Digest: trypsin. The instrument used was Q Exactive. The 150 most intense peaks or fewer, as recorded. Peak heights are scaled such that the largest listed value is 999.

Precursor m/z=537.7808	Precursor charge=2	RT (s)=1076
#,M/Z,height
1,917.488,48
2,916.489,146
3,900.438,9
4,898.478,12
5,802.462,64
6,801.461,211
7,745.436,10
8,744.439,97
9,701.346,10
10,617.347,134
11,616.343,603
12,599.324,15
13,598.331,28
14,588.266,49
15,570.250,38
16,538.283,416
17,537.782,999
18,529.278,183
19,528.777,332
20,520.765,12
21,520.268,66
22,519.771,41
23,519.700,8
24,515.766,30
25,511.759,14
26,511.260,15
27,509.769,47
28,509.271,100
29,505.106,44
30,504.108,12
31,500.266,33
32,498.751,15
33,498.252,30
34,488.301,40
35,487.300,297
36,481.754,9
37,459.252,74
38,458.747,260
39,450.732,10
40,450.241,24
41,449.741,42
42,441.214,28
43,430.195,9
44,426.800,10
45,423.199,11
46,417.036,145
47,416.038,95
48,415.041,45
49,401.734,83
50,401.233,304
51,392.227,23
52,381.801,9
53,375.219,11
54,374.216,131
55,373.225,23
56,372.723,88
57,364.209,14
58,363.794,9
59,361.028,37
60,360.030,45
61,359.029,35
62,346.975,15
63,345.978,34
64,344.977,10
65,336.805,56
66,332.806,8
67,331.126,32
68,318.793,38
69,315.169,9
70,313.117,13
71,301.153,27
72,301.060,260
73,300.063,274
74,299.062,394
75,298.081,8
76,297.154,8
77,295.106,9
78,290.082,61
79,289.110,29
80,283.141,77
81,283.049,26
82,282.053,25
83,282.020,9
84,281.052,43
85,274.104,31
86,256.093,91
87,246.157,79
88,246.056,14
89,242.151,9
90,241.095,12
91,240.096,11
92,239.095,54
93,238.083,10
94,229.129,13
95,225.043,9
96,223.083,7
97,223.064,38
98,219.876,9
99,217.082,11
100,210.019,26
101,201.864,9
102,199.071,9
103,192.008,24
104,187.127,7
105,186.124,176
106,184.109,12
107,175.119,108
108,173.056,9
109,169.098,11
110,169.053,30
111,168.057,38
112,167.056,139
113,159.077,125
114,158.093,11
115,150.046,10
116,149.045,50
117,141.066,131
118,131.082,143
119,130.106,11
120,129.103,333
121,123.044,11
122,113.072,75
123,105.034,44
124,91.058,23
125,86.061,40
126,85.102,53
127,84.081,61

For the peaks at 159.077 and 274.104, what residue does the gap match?
A gap of 115.027 fits aspartate (D), residue mass 115.027.

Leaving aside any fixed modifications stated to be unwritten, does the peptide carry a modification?
None.

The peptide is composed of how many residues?
A total of 10 residues.

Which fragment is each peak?
175.119  y1 +R
246.157  y2 +A
374.216  y3 +Q
487.300  y4 +L
616.343  y5 +E
744.439  y6 +K
372.723  y6++
801.461  y7 +G
401.233  y7++
916.489  y8 +D
458.747  y8++
509.271  y9++ +T
159.077  b2 +GT
274.104  b3 +D
331.126  b4 +G
588.266  b6 +KE
701.346  b7 +L
900.438  b9 +QA
158.093  y1-NH3
229.129  y2-NH3
598.331  y5-H2O
364.209  y6-NH3++
392.227  y7-H2O++
898.478  y8-H2O
449.741  y8-H2O++
500.266  y9-H2O++
141.066  b2-H2O
256.093  b3-H2O
313.117  b4-H2O
441.214  b5-H2O
570.250  b6-H2O
131.082  a2
528.777  p-H2O++
537.782  p++
173.056  DG internal
186.124  GK internal
199.071  TD-H2O internal
217.082  TD internal
242.151  LQ internal
297.154  GKE-H2O internal
301.153  DGK internal
315.169  GKE internal
430.195  DGKE internal
84.081  immonium K-NH3
187.127  GK internal iso1
373.225  y6++ iso1
375.219  y3 iso1
401.734  y7++ iso1
450.241  y8-H2O++ iso1
459.252  y8++ iso1
488.301  y4 iso1
509.769  y9++ iso1
529.278  p-H2O++ iso1
538.283  p++ iso1
617.347  y5 iso1
745.436  y6 iso1
802.462  y7 iso1
917.488  y8 iso1

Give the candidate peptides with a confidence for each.
GTDGKELQAR
Match probability: 0.99

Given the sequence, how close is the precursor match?
The computed m/z is 537.7805; the error is therefore +0.5 ppm.

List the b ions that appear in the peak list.
b2, b3, b4, b6, b7 and b9.

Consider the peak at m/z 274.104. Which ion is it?
m/z 274.104, ion b3, the first 3 residues (GTD), charge 1+.

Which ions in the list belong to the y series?
y1, y2, y3, y4, y5, y6, y7, y8 and y9.